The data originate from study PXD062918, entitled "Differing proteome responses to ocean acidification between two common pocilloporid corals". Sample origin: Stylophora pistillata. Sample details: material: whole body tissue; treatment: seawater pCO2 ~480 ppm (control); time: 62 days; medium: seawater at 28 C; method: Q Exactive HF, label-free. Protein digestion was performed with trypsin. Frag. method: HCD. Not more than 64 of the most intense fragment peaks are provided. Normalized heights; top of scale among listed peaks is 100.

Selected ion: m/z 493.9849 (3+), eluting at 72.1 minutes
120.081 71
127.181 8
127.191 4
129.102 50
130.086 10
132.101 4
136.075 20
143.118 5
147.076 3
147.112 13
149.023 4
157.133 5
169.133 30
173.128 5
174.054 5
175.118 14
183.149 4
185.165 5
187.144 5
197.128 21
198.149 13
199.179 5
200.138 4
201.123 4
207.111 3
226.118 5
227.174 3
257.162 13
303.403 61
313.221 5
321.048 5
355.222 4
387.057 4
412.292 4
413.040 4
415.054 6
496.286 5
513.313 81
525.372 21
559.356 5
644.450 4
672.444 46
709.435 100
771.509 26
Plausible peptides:
#1 KAIVIFVPVPQIR (99%)
PTMs: none
Precursor error: -0.6 ppm
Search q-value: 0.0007
Protein match: 40S ribosomal protein S7 (Rps7, A0A2B4SEW1)
Taxon: Stylophora pistillata
Observed mass: 1478.933 Da
Order not shown by the fragments: K1-A2, P8-V9, P10-I12
Peak annotations:
120.081 71 Imm-F
127.181 8 n/a
127.191 4 n/a
129.102 50 n/a
130.086 10 n/a
132.101 4 n/a
136.075 20 n/a
143.118 5 n/a
147.076 3 n/a
147.112 13 n/a
149.023 4 n/a
157.133 5 n/a
169.133 30 int. VP-CO
173.128 5 n/a
174.054 5 n/a
175.118 14 y1
183.149 4 n/a
185.165 5 n/a
187.144 5 n/a
197.128 21 int. VP
198.149 13 n/a
199.179 5 n/a
200.138 4 b2
201.123 4 n/a
207.111 3 n/a
226.118 5 int. PQ
227.174 3 n/a
257.162 13 y4++
303.403 61 n/a
313.221 5 b3
321.048 5 n/a
355.222 4 y6++
387.057 4 n/a
412.292 4 b4
413.040 4 n/a
415.054 6 n/a
496.286 5 y4-NH3
513.313 81 y4
525.372 21 b5
559.356 5 n/a
644.450 4 a6
672.444 46 b6
709.435 100 y6
771.509 26 b7